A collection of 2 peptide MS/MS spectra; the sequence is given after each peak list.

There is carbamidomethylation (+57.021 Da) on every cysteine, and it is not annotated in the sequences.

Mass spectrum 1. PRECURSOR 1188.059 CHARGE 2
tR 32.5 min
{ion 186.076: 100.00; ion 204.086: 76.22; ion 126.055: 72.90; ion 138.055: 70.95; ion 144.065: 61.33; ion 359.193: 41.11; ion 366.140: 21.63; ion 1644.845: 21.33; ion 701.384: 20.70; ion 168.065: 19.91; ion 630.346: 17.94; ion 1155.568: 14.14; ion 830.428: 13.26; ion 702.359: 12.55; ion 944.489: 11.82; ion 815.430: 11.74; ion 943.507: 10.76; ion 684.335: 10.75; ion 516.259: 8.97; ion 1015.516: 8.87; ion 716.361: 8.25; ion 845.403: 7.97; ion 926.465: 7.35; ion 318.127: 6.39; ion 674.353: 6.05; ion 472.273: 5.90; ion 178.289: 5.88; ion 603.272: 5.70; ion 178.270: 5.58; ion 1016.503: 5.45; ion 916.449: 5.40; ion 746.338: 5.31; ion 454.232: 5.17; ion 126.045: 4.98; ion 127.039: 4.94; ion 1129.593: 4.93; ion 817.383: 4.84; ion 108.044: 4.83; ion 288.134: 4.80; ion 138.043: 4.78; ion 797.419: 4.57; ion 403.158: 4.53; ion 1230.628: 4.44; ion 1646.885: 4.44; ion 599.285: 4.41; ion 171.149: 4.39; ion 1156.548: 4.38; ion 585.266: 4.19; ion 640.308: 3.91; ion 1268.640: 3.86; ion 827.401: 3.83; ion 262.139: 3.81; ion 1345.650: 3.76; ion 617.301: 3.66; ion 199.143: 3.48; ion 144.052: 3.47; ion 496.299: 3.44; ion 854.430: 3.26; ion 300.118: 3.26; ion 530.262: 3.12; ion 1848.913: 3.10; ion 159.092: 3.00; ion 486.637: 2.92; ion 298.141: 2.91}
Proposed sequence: VVTDTWLEAGTIPDK with O-linked sugar of composition HexNAc2Hex2 (+730.264 Da); the site is not settled - 90%
Ions assigned: 262.139 y2, 359.193 y3, 472.273 y4, 630.346 y6, 701.384 y7, 830.428 y8, 943.507 y9, 1129.593 y10, 1230.628 y11, 1345.650 y12, 199.143 b2, 516.259 b5, 702.359 b6, 815.430 b7, 944.489 b8, 1015.516 b9, 684.335 b6-H2O, 797.419 b7-H2O, 926.465 b8-H2O, 1155.568 b11-H2O, 1268.640 b12-H2O, 171.149 a2, 674.353 a6, 138.055 HexNAc fragment, 144.065 HexNAc fragment, 168.065 HexNAc-2H2O, 186.076 HexNAc-H2O, 204.086 HexNAc, 366.140 HexHexNAc, 1644.845 Y0, 288.134 int TW, 300.118 int TDT-H2O, 318.127 int TDT, 530.262 int TWLE, 159.092 imm. W

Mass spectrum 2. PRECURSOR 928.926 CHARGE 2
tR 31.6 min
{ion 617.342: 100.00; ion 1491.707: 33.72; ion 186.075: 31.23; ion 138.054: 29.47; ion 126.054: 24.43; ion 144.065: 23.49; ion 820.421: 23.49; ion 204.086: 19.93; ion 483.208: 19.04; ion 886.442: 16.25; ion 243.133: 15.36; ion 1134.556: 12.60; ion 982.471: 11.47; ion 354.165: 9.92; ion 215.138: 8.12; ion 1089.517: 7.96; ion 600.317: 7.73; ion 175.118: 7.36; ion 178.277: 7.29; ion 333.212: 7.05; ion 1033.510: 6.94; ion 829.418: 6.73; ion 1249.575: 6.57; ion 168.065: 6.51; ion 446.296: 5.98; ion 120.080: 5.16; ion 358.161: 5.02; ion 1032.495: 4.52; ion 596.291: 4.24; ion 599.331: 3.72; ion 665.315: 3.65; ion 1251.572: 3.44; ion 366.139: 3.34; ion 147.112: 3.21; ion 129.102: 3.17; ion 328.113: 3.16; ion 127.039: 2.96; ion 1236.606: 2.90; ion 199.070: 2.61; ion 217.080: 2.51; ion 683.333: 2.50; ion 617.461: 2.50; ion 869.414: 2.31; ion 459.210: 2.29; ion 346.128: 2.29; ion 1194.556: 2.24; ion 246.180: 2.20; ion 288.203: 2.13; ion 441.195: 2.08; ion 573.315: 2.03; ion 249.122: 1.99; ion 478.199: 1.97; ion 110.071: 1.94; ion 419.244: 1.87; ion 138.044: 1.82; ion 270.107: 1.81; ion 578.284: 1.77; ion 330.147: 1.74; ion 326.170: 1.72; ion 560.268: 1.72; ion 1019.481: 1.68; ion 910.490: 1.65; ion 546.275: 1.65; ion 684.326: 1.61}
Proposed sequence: LEDTFGPDPTMIR + O-linked sugar of composition HexNAc1Hex1 (+365.132 Da) (site open) - 90%
Ions assigned: 175.118 y1, 288.203 y2, 419.244 y3, 617.342 y5, 829.418 y7, 886.442 y8, 1033.510 y9, 1134.556 y10, 1249.575 y11, 243.133 b2, 358.161 b3, 459.210 b4, 599.331 y5-H2O, 600.317 y5-NH3, 869.414 y8-NH3, 441.195 b4-H2O, 215.138 a2, 138.054 HexNAc fragment, 144.065 HexNAc fragment, 168.065 HexNAc-2H2O, 186.075 HexNAc-H2O, 204.086 HexNAc, 366.139 HexHexNAc, 1491.707 Y0, 199.070 int DT-H2O, 217.080 int DT, 249.122 int TF, 270.107 int GPD, 330.147 int PTM, 120.080 imm. F

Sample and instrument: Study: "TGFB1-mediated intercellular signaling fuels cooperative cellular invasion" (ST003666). Organism(s): Homo sapiens. The study asks how leader and follower cell subpopulations, isolated from a collectively invading cancer cell population by image-guided selection (SaGA), communicate during cooperative invasion. Conditioned media from the two subpopulations were compared by label-free proteomics to define differences in their secreted proteins. Conditioned media from leader and follower cultures; label-free LC-MS/MS proteomics on Orbitrap Fusion Lumos, searched against human UniProtKB/Swiss-Prot. Conditions of this sample: material: conditioned medium; strain: follower subpopulation. The proteins were cleaved with trypsin. The fragmentation method was HCD, and the measurements were made on Thermo Orbitrap Fusion Lumos Tribrid.